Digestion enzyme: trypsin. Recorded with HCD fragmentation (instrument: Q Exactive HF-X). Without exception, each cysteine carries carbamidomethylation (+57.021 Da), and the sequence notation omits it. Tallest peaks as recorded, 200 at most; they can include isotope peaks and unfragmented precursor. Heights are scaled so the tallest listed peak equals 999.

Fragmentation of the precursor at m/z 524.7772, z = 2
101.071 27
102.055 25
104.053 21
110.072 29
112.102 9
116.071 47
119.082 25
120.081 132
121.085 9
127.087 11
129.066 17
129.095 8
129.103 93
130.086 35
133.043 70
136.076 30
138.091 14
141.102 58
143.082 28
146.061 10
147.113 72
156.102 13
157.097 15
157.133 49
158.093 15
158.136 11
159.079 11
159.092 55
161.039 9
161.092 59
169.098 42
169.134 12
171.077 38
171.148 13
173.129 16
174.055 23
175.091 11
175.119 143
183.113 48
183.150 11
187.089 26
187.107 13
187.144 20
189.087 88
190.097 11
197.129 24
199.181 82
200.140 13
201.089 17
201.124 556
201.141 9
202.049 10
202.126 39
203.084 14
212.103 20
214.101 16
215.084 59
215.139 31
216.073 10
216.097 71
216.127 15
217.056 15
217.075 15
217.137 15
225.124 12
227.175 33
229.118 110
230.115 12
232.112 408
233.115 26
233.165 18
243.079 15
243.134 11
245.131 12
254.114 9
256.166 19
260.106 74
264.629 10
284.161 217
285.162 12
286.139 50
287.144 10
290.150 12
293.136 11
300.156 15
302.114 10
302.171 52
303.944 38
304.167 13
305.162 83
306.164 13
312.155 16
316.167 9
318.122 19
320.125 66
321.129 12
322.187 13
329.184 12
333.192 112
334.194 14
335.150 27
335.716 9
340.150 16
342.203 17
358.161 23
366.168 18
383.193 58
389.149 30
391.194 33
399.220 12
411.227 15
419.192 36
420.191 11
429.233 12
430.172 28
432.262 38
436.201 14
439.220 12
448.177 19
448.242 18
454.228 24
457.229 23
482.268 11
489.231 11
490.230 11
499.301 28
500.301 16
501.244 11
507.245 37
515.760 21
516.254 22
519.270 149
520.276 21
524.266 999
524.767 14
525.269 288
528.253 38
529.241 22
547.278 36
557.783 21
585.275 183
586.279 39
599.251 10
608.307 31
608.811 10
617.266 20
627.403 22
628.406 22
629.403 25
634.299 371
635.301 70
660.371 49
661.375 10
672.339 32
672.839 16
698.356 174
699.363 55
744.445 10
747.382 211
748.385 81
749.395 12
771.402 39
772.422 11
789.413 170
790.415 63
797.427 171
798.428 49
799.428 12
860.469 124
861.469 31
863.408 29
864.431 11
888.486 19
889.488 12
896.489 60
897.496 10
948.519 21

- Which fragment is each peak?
  immonium C(cam)	133.043
y1-NH3	158.093
a2	161.092
b2-H2O	171.077
y1	175.119
b2	189.087
b3-H2O	284.161
b3-H2O+i	285.162
int(IDA)	300.156
b3	302.171
y2-NH3	318.122
y2	335.150
int(LID)	342.203
y4	519.270
y4+i	520.276
y5-NH3	617.266
y5	634.299
y5+i	635.301
y6	747.382
y6+i	748.385
y7	860.469
y7+i	861.469

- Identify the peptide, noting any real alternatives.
    STLIDALCR	almost certain, 99%
Looks chimeric with: CVELDVWK [z=2] - y1 147.113, b2 260.106, y2 333.192, b3 389.149, y3 432.262, y5 660.371, y6 789.413, y7 888.486